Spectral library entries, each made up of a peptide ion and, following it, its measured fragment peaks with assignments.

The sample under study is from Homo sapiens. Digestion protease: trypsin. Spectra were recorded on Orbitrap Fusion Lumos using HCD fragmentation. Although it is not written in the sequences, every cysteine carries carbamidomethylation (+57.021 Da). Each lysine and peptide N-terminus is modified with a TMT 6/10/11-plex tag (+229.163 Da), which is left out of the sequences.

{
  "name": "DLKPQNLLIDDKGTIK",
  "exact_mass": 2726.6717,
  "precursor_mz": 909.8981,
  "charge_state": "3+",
  "mz": [1609.988, 1286.773, 1286.275, 1278.789, 1268.776, 1250.264, 1119.696, 1114.667, 1004.710, 957.573, 957.078, 904.226, 892.427, 858.514, 815.539, 805.499, 795.503, 795.169, 757.478, 690.934, 661.438, 647.424, 634.895, 634.388, 593.888, 577.855, 564.229, 560.517, 560.361, 502.848, 471.354, 430.293, 387.256, 376.276, 343.101, 339.609, 256.332, 230.170, 178.339, 178.319, 175.118, 160.660, 159.535, 114.534],
  "intensity": [166, 785, 313, 217, 126, 175, 156, 150, 164, 460, 231, 488, 170, 126, 522, 163, 619, 219, 120, 312, 126, 156, 193, 180, 202, 237, 139, 111, 466, 637, 133, 113, 120, 327, 104, 118, 119, 939, 562, 999, 135, 107, 83, 70],
  "ion": ["", "", "", "", "", "", "", "", "", "y13++ M+1", "y13++", "precursor-NH3+++", "", "", "b3", "", "", "y15+++", "y14+++", "b8++", "", "y4", "b7++ M+1", "b7++", "", "b6++", "", "", "y6++", "y5++", "", "", "", "y1", "", "", "", "whole tag", "", "", "", "", "", ""]
}
Reliability: 0.99